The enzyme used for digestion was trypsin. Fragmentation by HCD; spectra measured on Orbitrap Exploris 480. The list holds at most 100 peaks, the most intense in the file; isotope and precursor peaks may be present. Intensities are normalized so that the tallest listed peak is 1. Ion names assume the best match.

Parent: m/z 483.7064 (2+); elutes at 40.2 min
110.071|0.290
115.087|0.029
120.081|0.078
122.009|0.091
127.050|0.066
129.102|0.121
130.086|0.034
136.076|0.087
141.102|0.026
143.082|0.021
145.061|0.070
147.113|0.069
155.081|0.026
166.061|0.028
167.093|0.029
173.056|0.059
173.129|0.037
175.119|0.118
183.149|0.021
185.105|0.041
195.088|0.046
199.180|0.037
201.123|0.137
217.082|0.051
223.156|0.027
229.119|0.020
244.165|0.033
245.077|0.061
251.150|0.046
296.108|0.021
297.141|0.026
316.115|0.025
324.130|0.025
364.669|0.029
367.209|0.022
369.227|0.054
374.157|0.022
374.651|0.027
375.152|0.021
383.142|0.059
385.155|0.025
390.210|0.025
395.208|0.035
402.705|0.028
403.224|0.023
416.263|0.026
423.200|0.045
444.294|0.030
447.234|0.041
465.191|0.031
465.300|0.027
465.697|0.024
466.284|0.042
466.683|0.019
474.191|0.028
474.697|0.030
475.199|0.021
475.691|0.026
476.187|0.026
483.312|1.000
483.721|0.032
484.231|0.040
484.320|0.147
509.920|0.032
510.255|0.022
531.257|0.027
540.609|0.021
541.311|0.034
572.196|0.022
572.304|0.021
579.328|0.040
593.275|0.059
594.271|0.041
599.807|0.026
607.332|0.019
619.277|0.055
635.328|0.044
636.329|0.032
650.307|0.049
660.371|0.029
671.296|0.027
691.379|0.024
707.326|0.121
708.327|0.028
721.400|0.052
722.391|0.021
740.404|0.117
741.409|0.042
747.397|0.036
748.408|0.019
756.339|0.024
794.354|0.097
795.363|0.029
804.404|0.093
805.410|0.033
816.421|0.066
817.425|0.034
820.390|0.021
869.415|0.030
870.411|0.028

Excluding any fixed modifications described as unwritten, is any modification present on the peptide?
Yes, the peptide is modified: methylthio (MMTS) blocking on C9.

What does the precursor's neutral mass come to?
Computed: 965.398 Da. Method: (m/z − 1.00728) × 2.

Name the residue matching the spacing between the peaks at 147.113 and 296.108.
A difference of 148.995 is observed; it matches cysteine (C) with methylthio (MMTS) blocking, residue mass 148.997.

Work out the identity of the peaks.
y1+ +K at 147.113, y2+ +C[+45.9877] at 296.108, y3+ +S at 383.142, y5+ +PL at 593.275, y5++ at 297.141, y6+ +G at 650.307, y7+ +G at 707.326, y8+ +S at 794.354, b2+ +GD at 173.056, b8+ at 671.296, y1-H2O+ at 129.102, y1-NH3+ at 130.086, a2+ at 145.061, parent-H2O++ at 474.697, parent-H2O++ isotope at 475.199, y7+ isotope at 708.327, y8+ isotope at 795.363

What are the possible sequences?
GDSGGPLSC[+45.9877]K (0.99)

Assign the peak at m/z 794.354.
Assignment for m/z 794.354: y8+, i.e. the last 8 residues (SGGPLSCK), charge 1+.

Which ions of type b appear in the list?
b2 and b8.